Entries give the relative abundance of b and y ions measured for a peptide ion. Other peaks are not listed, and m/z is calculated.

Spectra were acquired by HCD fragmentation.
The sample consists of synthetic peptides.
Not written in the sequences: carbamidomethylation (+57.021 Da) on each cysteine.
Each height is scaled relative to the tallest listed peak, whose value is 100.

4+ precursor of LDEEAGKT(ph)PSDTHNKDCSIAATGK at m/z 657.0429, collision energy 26
147.113   8% (y1),
204.134   13% (y2),
229.118   72% (b2),
358.161   19% (b3),
447.256   16% (y5),
468.230   19% (y13³⁺),
487.203   15% (b4),
558.241   8% (b5),
567.934   61% (y16³⁺),
582.788   10% (y11²⁺),
689.977   59% (y19³⁺),
701.841   26% (y13²⁺),
713.656   83% (y20³⁺),
750.651   33% (b20³⁺),
756.670   50% (y21³⁺),
799.684   100% (y22³⁺),
807.403   8% (y8),
838.027   93% (y23³⁺),
851.397   37% (y16²⁺)

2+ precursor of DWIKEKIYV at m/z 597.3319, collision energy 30
118.086   16% (y1),
281.150   69% (y2),
302.114   100% (b2),
390.237   3% (y6²⁺),
394.234   2% (y3),
415.198   11% (b3),
446.779   11% (y7²⁺),
457.261   6% (b7²⁺),
522.329   5% (y4),
538.792   17% (b8²⁺),
539.818   15% (y8²⁺),
543.293   2% (b4),
651.371   12% (y5),
672.335   9% (b5),
779.466   35% (y6),
800.430   14% (b6),
892.550   21% (y7),
913.514   25% (b7)

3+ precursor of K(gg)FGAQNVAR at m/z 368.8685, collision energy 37
175.119   100% (y1),
246.156   86% (y2),
345.224   28% (y3),
390.214   20% (b2),
447.235   39% (b3),
459.267   45% (y4),
518.272   11% (b4),
587.326   6% (y5),
646.331   5% (b5),
658.363   2% (y6),
715.385   3% (y7)

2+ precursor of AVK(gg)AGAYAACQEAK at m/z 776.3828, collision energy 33
147.113   4% (y1),
171.113   5% (b2),
218.150   9% (y2),
347.193   5% (y3),
413.251   39% (b3),
475.251   11% (y4),
484.288   10% (b4),
612.346   4% (b6),
635.282   19% (y5),
691.330   20% (y12²⁺),
706.319   22% (y6),
775.410   2% (b7),
777.356   29% (y7),
846.447   2% (b8),
940.419   39% (y8),
1011.456   16% (y9),
1068.478   98% (y10),
1139.515   100% (y11),
1381.653   9% (y12)

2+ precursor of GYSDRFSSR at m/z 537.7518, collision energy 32
175.119   31% (y1),
262.151   4% (y2),
349.183   2% (y3),
496.251   84% (y4),
579.252   100% (b5),
726.321   19% (b6),
813.353   20% (b7),
900.385   15% (b8)

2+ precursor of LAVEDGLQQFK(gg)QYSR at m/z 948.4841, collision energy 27
175.119   15% (y1),
185.128   42% (b2),
262.151   27% (y2),
284.197   23% (b3),
413.239   13% (b4),
425.214   40% (y3),
528.266   18% (b5),
553.273   58% (y4),
585.288   17% (b6),
656.344   2% (y9²⁺),
684.855   15% (y10²⁺),
698.372   15% (b7),
742.368   19% (y11²⁺),
795.411   51% (y5),
806.889   34% (y12²⁺),
826.430   14% (b8),
856.424   56% (y13²⁺),
891.942   25% (y14²⁺),
942.479   72% (y6),
954.489   13% (b9),
1070.538   92% (y7),
1101.557   9% (b10),
1198.596   100% (y8),
1311.680   19% (y9),
1343.695   12% (b11),
1368.702   58% (y10),
1471.754   5% (b12),
1483.729   50% (y11),
1612.771   29% (y12),
1634.817   6% (b13),
1711.840   3% (y13),
1721.849   2% (b14)